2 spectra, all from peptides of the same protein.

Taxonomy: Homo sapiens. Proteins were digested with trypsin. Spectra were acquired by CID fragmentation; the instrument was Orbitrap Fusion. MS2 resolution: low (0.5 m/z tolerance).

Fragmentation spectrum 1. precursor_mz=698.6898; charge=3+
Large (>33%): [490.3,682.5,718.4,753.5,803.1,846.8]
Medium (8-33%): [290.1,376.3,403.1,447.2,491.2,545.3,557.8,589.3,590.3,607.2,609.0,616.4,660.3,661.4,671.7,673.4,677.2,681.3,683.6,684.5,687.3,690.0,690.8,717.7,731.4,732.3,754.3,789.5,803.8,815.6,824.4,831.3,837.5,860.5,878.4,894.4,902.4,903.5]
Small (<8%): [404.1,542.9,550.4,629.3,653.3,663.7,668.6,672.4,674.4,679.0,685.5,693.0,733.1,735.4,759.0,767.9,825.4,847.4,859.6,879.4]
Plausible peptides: {"[TMT6plex]-SIDEDIGEQFAAVSLDR": "99%"}
Peak identities: 290.1 = y2 | 403.1 = y3 | 490.3 = y4 | 589.3 = y5 | 660.3 = y6 | 731.4 = y7 | 878.4 = y8 | 653.3 = y12²⁺ | 545.3 = b3 | 902.4 = b6 | 609.0 = b9²⁺ | 682.5 = b10²⁺ | 717.7 = b11²⁺ | 753.5 = b12²⁺ | 803.1 = b13²⁺ | 846.8 = b14²⁺ | 673.4 = b10-H2O²⁺ | 837.5 = b14-H2O²⁺ | 491.2 = y4 isotope | 590.3 = y5 isotope | 732.3 = y7 isotope | 879.4 = y8 isotope

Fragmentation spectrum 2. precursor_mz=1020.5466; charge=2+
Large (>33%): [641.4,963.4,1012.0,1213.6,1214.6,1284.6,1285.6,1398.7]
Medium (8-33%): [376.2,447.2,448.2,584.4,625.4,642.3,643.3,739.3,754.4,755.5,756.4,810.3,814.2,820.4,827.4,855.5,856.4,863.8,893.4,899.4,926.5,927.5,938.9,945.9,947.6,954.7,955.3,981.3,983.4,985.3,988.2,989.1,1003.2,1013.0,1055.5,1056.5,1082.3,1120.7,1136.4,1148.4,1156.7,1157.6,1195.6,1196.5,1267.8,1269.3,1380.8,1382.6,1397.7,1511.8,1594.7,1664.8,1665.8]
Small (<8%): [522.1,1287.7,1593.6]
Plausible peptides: {"DQASQLLAGTEATLGHAK[TMT6plex]": "99%"}
Peak identities: 376.2 = y1 | 447.2 = y2 | 584.4 = y3 | 641.4 = y4 | 754.4 = y5 | 855.5 = y6 | 926.5 = y7 | 1055.5 = y8 | 1156.7 = y9 | 1213.6 = y10 | 1284.6 = y11 | 1397.7 = y12 | 963.4 = y17²⁺ | 643.3 = b6 | 756.4 = b7 | 827.4 = b8 | 985.3 = b10 | 1593.6 = b16 | 1664.8 = b17 | 1195.6 = y10-H2O | 1380.8 = y12-NH3 | 739.3 = b7-NH3 | 810.3 = b8-NH3 | 1382.6 = b14-NH3 | 1012.0 = p-H2O²⁺ | 448.2 = y2 isotope | 642.3 = y4 isotope | 856.4 = y6 isotope | 1157.6 = y9 isotope | 1196.5 = y10-H2O isotope

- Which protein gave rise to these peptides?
  Laminin subunit alpha-5 (LAMA5, O15230).